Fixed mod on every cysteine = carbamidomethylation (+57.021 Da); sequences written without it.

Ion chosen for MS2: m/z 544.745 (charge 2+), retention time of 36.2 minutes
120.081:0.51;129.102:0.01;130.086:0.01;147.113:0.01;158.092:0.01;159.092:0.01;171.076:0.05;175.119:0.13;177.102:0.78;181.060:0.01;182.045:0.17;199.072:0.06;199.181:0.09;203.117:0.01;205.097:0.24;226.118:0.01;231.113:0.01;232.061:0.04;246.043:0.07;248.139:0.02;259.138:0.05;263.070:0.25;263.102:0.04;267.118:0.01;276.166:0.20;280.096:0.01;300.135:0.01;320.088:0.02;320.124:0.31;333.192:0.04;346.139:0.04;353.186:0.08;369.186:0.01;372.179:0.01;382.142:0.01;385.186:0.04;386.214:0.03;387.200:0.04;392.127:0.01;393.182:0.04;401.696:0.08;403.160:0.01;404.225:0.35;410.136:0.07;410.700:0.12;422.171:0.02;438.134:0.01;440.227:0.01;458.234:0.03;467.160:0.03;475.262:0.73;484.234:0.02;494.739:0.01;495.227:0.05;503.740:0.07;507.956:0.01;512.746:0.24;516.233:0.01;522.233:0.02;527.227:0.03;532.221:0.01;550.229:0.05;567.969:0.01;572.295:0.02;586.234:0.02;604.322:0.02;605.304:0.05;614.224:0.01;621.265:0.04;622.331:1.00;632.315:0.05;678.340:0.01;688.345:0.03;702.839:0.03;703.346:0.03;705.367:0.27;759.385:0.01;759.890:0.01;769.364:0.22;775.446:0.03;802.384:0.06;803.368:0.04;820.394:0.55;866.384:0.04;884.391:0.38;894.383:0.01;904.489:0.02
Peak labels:
175.119	y1 +R
276.166	y2 +T
404.225	y3 +Q
475.262	y4 +A
622.331	y5 +F
769.364	y6 +M(ox)
385.186	y6^2
884.391	y7 +D
516.233	y8^2 +F
205.097	b2 +GF
320.124	b3 +D
467.160	b4 +M(ox)
614.224	b5 +F
158.092	y1-NH3
259.138	y2-NH3
386.214	y3-H2O
387.200	y3-NH3
458.234	y4-NH3
604.322	y5-H2O
605.304	y5-NH3
705.367	y6-CH4SO
353.186	y6-CH4SO^2
820.394	y7-CH4SO
866.384	y7-H2O
484.234	y8-CH4SO^2
403.160	b4-CH4SO
550.229	b5-CH4SO
621.265	b6-CH4SO
177.102	a2
586.234	a5
512.746	prec-CH4SO^2
263.070	internal-DM(ox)
263.102	internal-FD
410.136	internal-FDM(ox)
120.081	F immonium
Assignment: GFDM(ox)FAQTR [very strong]
PTMs: oxidation on M4; Formula: C47H69N13O15S; Organism: Homo sapiens; Measured neutral mass: 1087.475 Da; Stretches of unproven order: none

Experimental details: Sample: Homo sapiens. Precursor fragmentation: HCD.